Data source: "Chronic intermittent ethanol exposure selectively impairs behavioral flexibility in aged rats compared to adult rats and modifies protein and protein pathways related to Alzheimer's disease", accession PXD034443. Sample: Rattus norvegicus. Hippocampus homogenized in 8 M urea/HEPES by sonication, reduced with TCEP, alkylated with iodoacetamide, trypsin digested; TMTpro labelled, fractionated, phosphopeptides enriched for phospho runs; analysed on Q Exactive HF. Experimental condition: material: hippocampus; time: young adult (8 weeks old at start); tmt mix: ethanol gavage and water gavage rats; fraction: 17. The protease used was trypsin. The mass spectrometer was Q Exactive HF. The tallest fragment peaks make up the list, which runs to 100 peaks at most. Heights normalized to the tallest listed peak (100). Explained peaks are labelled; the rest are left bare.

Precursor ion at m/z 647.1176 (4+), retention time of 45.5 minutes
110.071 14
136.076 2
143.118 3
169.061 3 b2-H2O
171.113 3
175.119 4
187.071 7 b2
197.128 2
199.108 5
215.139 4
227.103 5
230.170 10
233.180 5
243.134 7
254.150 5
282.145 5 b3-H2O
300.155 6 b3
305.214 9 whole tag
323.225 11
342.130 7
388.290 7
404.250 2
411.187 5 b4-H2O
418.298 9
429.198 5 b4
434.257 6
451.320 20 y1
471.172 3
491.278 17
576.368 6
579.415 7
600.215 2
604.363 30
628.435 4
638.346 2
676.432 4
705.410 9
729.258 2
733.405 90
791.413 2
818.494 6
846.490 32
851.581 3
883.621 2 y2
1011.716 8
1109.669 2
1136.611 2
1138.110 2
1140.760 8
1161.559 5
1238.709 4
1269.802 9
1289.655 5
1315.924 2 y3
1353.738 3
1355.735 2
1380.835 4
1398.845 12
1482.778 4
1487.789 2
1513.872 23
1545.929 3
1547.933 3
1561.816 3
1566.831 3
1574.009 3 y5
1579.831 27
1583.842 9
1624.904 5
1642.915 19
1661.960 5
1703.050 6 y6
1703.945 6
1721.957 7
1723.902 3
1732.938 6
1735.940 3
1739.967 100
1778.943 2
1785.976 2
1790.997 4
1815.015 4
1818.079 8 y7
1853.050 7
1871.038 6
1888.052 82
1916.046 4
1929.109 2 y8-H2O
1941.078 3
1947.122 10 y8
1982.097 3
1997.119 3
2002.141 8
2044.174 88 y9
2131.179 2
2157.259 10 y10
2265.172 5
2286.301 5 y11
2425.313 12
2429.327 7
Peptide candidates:
* EGLELPEDEEEK[TMTpro]K[TMTpro]K[TMTpro], 0.99
Modified residues: a TMTpro tag on K12, a TMTpro tag on K13 and a TMTpro tag on K14; Elemental formula: C95[13C]21H192N20[15N]6O38; Monoisotopic mass: 2584.4417 Da; Precursor error: -0.2 ppm; Explained intensity: 20%; Bonds covered: 11 of 13; Neutral mass: 2584.441 Da